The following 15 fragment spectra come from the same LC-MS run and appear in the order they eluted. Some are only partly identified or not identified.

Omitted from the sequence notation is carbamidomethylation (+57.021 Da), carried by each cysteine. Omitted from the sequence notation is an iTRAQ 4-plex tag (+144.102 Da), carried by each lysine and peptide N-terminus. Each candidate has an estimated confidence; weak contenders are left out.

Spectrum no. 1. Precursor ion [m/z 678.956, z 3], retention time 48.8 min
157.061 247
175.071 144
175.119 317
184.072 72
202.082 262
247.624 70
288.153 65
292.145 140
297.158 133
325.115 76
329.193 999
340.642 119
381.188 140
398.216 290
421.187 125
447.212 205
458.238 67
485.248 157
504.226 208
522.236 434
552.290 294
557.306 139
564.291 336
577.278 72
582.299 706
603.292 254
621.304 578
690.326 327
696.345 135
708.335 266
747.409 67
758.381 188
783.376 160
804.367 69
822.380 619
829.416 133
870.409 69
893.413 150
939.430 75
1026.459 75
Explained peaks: y1 175.119; y3 329.193; y6^2 340.642; b1 292.145; b2 421.187; b3 522.236; b4 621.304; b5 708.335; b6 822.380; b7 893.413; y4-98 398.216; y5-98 485.248; y6-98 582.299; y7-98 696.345; y8-98 783.376; y9-98 870.409; b3-64 458.238; b3-18 504.226; b4-64 557.306; b4-18 603.292; b5-18 690.326; b6-64 758.381; b6-18 804.367; b7-64 829.416; int. SS-18 157.061; int. SS 175.071; int. SN-18 184.072; int. SN 202.082; int. TVS 288.153
Sequences that fit:
* M(ox)ETVSNASSSSNPSS(ph)PGR | 0.95
Formula: C73[13C]3H128N24[15N]O36PS

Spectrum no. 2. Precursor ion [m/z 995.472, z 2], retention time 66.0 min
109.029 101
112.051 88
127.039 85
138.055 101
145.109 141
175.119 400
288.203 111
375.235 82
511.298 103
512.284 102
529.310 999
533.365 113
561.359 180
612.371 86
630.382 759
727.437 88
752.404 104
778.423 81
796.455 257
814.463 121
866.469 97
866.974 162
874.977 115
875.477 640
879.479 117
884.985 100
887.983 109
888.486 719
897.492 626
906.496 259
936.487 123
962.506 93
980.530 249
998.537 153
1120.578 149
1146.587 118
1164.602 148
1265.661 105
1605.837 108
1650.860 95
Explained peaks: y1 175.119; y2 288.203; y3 375.235; y5 529.310; b3 561.359; y5-18 511.298; y5-17 512.284; y12-98 1164.602; b4-98 630.382; b5-98 727.437; b6-98 814.463; a3 533.365; cleaved tag 145.109
Sequences that fit:
* SGKS(ph)PSPSPTS(ph)PGSLR | 0.90
Formula: C72[13C]6H134N22[15N]2O32P2

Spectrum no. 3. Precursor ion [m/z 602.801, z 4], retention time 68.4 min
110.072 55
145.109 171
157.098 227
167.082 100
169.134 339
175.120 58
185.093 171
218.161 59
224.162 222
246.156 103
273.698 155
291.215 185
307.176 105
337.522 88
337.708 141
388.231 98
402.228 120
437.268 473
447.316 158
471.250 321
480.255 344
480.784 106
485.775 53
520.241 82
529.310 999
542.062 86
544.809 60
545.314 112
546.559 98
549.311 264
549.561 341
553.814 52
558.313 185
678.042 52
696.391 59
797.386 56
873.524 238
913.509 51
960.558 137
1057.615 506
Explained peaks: y1 291.215; y2 447.316; y2^2 224.162; y6 873.524; y6^2 437.268; y7 960.558; y7^2 480.784; y8 1057.615; y8^2 529.310; b1 246.156; y3-17 545.314; b4-98^2 337.708; b5-98^2 402.228; a1 218.161; int. PS-28 157.098; int. PS-18 167.082; int. PS 185.093; cleaved tag 145.109
Sequences that fit:
* TS(ph)SKESS(ph)PVPSPTLDRK | 0.40
* TSS(ph)KESS(ph)PVPSPTLDRK | 0.30
* TS(ph)SKES(ph)SPVPSPTLDRK | 0.10
* TSS(ph)KES(ph)SPVPSPTLDRK | 0.10

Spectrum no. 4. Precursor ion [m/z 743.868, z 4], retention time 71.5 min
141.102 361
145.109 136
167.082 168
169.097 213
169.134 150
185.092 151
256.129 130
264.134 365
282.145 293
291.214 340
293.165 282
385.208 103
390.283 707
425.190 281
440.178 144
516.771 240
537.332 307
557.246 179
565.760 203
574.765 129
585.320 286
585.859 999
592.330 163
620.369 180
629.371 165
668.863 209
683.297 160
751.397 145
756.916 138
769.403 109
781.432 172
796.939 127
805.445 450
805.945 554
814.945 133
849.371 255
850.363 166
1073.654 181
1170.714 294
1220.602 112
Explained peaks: y1 291.214; y2 390.283; y7 1073.654; y7^2 537.332; y8 1170.714; y8^2 585.859; b4 683.297; y9-98^2 620.369; y12-98^2 756.916; y13-98^2 805.445; b4-98 585.320; b4-98^2 293.165; b6-98 769.403; b6-18 849.371; b6-17 850.363; b6-98^2 385.208; b6-18^2 425.190; b9-18^2 574.765; int. PA-28 141.102; int. PS-18 167.082; int. PA 169.097; int. PS 185.092; int. PAS 256.129; int. PSP-18 264.134; int. PSP 282.145; int. PPAKQD 781.432; cleaved tag 145.109; y13-98^2 13C 805.945
Sequences that fit:
* RS(ph)SQPSPTTVPASDS(ph)PPAKQDVK | 0.30
* RSS(ph)QPSPTTVPASDS(ph)PPAKQDVK | 0.25
* RS(ph)SQPSPTT(ph)VPASDSPPAKQDVK | 0.05
* RSS(ph)QPSPTT(ph)VPASDSPPAKQDVK | 0.05
* anything else | 0.35

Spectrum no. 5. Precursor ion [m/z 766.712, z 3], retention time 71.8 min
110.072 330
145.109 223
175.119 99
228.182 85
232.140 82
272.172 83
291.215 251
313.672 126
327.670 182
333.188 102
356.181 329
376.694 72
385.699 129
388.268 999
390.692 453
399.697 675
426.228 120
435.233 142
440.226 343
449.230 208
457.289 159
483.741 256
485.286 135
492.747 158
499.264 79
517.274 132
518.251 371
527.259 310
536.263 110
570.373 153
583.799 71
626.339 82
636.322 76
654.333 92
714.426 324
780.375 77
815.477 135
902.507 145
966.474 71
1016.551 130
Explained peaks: y1 291.215; y2 388.268; b1 232.140; b2 333.188; b4 517.274; b5 654.333; b5^2 327.670; b6^2 356.181; b7^2 399.697; b8^2 449.230; b9^2 492.747; b10^2 536.263; y3-98 457.289; y4-98 570.373; y6-98 714.426; y7-98 815.477; y8-98 902.507; y9-98 1016.551; b4-18 499.264; b5-18 636.322; b7-18 780.375; b7-18^2 390.692; b8-18^2 440.226; b9-18 966.474; b9-18^2 483.741; b10-18^2 527.259; b11-18^2 583.799; a5 626.339; immonium H 110.072; cleaved tag 145.109
Sequences that fit:
* STPSHGSVSSLNSTGSLS(ph)PK | 0.99
Formula: C87[13C]6H157N26[15N]2O37P
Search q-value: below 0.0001

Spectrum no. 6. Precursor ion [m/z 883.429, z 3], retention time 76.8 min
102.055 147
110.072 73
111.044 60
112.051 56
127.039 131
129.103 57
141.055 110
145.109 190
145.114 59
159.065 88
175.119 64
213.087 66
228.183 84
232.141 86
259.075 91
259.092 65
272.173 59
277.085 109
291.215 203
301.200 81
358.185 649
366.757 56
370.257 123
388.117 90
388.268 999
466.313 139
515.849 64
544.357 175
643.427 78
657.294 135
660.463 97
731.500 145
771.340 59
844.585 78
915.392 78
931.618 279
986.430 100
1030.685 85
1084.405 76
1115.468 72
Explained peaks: y1 291.215; y2 388.268; y3 660.463; y4 731.500; y5 844.585; y6 931.618; y6^2 466.313; y7 1030.685; y7^2 515.849; b1 232.141; b10 1084.405; y2-18 370.257; b3-98 358.185; b6-98 657.294; b7-98 771.340; b9-98 915.392; b10-98 986.430; b11-98 1115.468; int. EM(ox)-18 259.075; int. EE 259.092; int. EM(ox) 277.085; int. SLAK 544.357; immonium E 102.055; cleaved tag 145.109
Sequences that fit:
* SGS(ph)PSDNSGAEEM(ox)EVSLAKPK | 0.85
* anything else | 0.15
Formula: C98[13C]9H179N27[15N]3O43PS
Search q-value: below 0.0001

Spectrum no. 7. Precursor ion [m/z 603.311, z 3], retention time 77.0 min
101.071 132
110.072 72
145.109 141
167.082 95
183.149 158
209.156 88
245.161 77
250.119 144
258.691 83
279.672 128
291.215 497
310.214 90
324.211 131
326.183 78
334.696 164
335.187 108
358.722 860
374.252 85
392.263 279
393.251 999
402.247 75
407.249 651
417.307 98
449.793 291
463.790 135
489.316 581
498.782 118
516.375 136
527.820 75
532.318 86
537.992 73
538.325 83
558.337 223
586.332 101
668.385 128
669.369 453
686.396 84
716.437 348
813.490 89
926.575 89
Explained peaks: y1 291.215; y2 392.263; y3 489.316; y3^2 245.161; b1 417.307; b1^2 209.156; b2 516.375; b2^2 258.691; b3^2 324.211; y2-18 374.252; y4-98 558.337; y4-98^2 279.672; y5-98 686.396; b4-98 716.437; b4-98^2 358.722; b5-98 813.490; b5-98^2 407.249; b6-98 926.575; b6-98^2 463.790; b7-98^2 527.820; immonium Q 101.071; cleaved tag 145.109
Sequences that fit:
* KVMS(ph)PLQS(ph)PTK | 0.99
Formula: C65[13C]9H132N17[15N]3O25P2S

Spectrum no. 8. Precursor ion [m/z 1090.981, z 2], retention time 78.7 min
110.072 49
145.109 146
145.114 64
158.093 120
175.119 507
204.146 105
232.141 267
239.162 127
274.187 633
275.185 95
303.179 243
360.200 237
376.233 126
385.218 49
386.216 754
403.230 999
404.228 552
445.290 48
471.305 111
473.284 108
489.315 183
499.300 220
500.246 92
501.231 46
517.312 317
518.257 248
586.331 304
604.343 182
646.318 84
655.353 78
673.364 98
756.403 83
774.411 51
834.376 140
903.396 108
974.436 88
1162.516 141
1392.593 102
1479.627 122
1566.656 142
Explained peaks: y1 175.119; y2 274.187; y3 403.230; y4 518.257; y5 646.318; y7 834.376; b1 232.141; b2 303.179; b3 404.228; b4 517.312; b5 604.343; y1-17 158.093; y3-18 385.218; y4-18 500.246; y4-17 501.231; y8-98 903.396; y9-98 974.436; y11-98 1162.516; y14-98 1479.627; b3-18 386.216; b4-18 499.300; b5-18 586.331; b6-18 673.364; b7-18 774.411; a1 204.146; a2 275.185; a3 376.233; a4 489.315; cleaved tag 145.109
Sequences that fit:
* SATLSSTESTAS(ph)GMQDEVR | 0.95
Formula: C80[13C]3H142N24[15N]O39PS

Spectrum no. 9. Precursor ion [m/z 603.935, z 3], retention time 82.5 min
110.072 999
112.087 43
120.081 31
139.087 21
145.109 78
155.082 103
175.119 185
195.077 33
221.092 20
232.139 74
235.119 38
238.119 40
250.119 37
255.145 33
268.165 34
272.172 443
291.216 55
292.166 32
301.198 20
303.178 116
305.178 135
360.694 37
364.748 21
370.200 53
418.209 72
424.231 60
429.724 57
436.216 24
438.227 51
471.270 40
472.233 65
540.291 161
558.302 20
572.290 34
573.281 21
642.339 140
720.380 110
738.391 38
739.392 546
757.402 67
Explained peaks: y1 175.119; y2 272.172; b1 232.139; b2 303.178; b4 471.270; b5 558.302; y2-17 255.145; y4-98 472.233; y6-98 642.339; y7-98 739.392; y7-98^2 370.200; b5-18 540.291; b7-98 738.391; b8-98^2 438.227; int. PG 155.082; int. HP 235.119; int. PGL 268.165; immonium H 110.072; immonium R-17 112.087; cleaved tag 145.109
Sequences that fit:
* SAPASPT(ph)HPGLMS(ph)PR | 0.70
* SAPAS(ph)PTHPGLMS(ph)PR | 0.30

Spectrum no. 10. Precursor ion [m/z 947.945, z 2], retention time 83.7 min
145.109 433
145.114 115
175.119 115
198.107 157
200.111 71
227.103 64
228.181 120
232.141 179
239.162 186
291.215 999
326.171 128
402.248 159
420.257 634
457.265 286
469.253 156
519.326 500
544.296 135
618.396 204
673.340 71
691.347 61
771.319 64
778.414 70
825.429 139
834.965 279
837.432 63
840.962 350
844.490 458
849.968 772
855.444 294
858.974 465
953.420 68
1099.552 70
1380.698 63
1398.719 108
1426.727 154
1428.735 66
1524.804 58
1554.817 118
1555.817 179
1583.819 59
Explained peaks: y1 291.215; y2 420.257; y3 519.326; y4 618.396; y6 844.490; b5 771.319; y2-18 402.248; b3-98 457.265; b4-98 544.296; b5-98 673.340; b7-98 953.420; int. PE 227.103; int. PEV 326.171; cleaved tag 145.109
Sequences that fit:
* RSS(ph)SELS(ph)PEVVEK | 0.55
* RS(ph)SSELS(ph)PEVVEK | 0.40
* RSSS(ph)ELS(ph)PEVVEK | 0.05

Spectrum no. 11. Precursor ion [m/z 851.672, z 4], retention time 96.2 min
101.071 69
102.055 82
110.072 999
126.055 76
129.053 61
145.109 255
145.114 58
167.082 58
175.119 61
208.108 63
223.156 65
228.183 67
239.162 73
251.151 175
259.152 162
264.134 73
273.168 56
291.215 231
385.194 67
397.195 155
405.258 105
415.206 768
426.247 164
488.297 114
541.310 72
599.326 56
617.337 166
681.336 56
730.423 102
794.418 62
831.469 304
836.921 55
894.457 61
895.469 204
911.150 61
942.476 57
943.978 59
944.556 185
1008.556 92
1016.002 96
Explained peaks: y1 291.215; y2 405.258; y4 681.336; y5 794.418; y6 895.469; y7 1008.556; b1 259.152; y3-64 488.297; y4-64 617.337; y5-64 730.423; y6-64 831.469; y7-64 944.556; b3-98 415.206; int. IH-28 223.156; int. IH 251.151; immonium E 102.055; immonium H 110.072; cleaved tag 145.109
Sequences that fit:
* NSS(ph)PPPSPNKNNNAVDSGIHLTIEM(ox)NK | 0.70
* NS(ph)SPPPSPNKNNNAVDSGIHLTIEM(ox)NK | 0.15
* NSSPPPS(ph)PNKNNNAVDSGIHLTIEM(ox)NK | 0.05

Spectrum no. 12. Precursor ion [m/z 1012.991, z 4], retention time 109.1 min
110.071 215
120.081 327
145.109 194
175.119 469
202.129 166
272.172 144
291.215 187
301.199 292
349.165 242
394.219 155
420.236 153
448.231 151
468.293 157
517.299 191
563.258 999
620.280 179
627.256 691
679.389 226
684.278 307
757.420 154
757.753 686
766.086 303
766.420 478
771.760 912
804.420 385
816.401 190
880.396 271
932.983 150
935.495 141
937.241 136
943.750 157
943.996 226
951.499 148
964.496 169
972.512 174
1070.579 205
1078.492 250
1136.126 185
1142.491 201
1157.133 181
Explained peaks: y1 175.119; y4 468.293; y6 679.389; y9^2 517.299; y22^3 804.420; b1 202.129; b2 349.165; b4 627.256; b5 684.278; b7 880.396; b9 1142.491; y19-98^2 943.996; y20-98^2 972.512; y22-98^2 1157.133; b3-64 448.231; b4-64 563.258; b5-64 620.280; b7-64 816.401; b9-64 1078.492; immonium F 120.081; cleaved tag 145.109
Sequences that fit:
* GM(ox)YDGPVFDLTTT(ph)PKGGTPAGSTRGS(ph)PTRPNPPVR | 0.35
* GM(ox)YDGPVFDLTTT(ph)PKGGT(ph)PAGSTRGSPTRPNPPVR | 0.10
* GM(ox)YDGPVFDLT(ph)TTPKGGTPAGSTRGS(ph)PTRPNPPVR | 0.10
* GM(ox)YDGPVFDLTTT(ph)PKGGTPAGS(ph)TRGSPTRPNPPVR | 0.05
* anything else | 0.40

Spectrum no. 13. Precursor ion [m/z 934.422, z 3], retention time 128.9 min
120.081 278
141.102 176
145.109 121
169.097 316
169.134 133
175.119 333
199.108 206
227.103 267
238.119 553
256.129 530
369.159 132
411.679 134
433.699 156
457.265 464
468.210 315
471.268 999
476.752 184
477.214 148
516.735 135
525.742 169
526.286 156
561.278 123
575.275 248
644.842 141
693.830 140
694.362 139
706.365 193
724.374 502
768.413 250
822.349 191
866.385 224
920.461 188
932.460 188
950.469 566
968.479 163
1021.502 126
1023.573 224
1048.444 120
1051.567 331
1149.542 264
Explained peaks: y1 175.119; y5 471.268; y8 822.349; y8^2 411.679; y10 1048.444; b6 866.385; b6^2 433.699; b7^2 477.214; b8^2 525.742; b9 1149.542; b9^2 575.275; y8-98 724.374; y10-98 950.469; y11-98 1021.502; b3-98 457.265; b6-98 768.413; b7-18^2 468.210; b8-98^2 476.752; b8-18^2 516.735; b9-98 1051.567; b9-98^2 526.286; b12-18^2 693.830; int. PA-28 141.102; int. PA 169.097; int. PE-28 199.108; int. PE 227.103; int. PAS-18 238.119; int. PAS 256.129; immonium F 120.081; cleaved tag 145.109
Sequences that fit:
* SRS(ph)PVDSPVPASMFAPEPSS(ph)PGAAR | 0.75
* S(ph)RSPVDSPVPASMFAPEPSS(ph)PGAAR | 0.10
* SRS(ph)PVDSPVPASMFAPEPS(ph)SPGAAR | 0.05

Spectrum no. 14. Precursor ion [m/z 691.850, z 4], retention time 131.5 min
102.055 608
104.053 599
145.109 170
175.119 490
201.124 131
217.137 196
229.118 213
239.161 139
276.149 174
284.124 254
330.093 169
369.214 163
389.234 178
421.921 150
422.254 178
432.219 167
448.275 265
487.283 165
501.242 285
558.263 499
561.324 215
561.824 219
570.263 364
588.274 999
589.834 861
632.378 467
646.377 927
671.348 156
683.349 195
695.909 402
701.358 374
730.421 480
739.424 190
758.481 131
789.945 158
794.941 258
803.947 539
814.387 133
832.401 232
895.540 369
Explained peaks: y1 175.119; y3 432.219; b1 276.149; b2 389.234; b4 758.481; b5 895.540; b5^2 448.275; b7^2 561.324; b8^2 589.834; b9^2 646.377; b10^2 695.909; b11^2 739.424; b12^2 803.947; y4-98 501.242; y5-98 588.274; y6-98 701.358; y7-98 832.401; b11-18^2 730.421; b12-18^2 794.941; int. LS 201.124; int. EV 229.118; int. PEG 284.124; immonium E 102.055; immonium M 104.053; cleaved tag 145.109; b7^2 13C 561.824
Sequences that fit:
* MLPKHPEGIVSEVEMLSS(ph)QER | 0.95
Formula: C110[13C]6H195N30[15N]2O39PS2

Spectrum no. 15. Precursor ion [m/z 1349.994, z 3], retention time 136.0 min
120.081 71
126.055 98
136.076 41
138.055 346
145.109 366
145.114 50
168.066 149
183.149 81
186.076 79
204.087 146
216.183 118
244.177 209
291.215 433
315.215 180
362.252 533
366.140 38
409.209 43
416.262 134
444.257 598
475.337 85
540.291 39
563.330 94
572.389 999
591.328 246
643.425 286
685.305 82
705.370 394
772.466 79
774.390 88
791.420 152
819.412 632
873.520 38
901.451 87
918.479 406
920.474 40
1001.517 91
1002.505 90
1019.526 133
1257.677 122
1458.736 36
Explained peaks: y1 291.215; y2 362.252; y3 475.337; y4 572.389; y5 643.425; y6 772.466; y7 873.520; y11 1257.677; b1 244.177; b2 315.215; b3 444.257; b4 591.328; b5 705.370; b6 819.412; b7 918.479; b8 1019.526; b7-17 901.451; b8-18 1001.517; b8-17 1002.505; a1 216.183; a3 416.262; a4 563.330; a6 791.420; int. PLSEEE 685.305; immonium F 120.081; cleaved tag 145.109
Sequences that fit:
* VAEFNNVTPLSEEEVTSVKDM(ox)S(ph)PSAETEAPLAK | 0.65
* VAEFNNVTPLS(ph)EEEVTSVKDM(ox)SPSAETEAPLAK | 0.15
* VAEFNNVTPLSEEEVTS(ph)VKDM(ox)SPSAETEAPLAK | 0.10
* VAEFNNVTPLSEEEVT(ph)SVKDM(ox)SPSAETEAPLAK | 0.05

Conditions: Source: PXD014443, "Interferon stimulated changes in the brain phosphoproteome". The sample under study is from Mus musculus. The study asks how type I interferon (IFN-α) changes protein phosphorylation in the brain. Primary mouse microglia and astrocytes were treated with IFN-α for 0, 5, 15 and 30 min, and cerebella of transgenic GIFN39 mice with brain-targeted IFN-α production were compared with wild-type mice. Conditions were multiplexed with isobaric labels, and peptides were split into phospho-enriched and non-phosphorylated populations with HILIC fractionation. Sample details: material: primary astrocytes; extract: singly phosphorylated peptides; fraction: 2. Enzyme: trypsin. For these measurements the instrument was Q Exactive.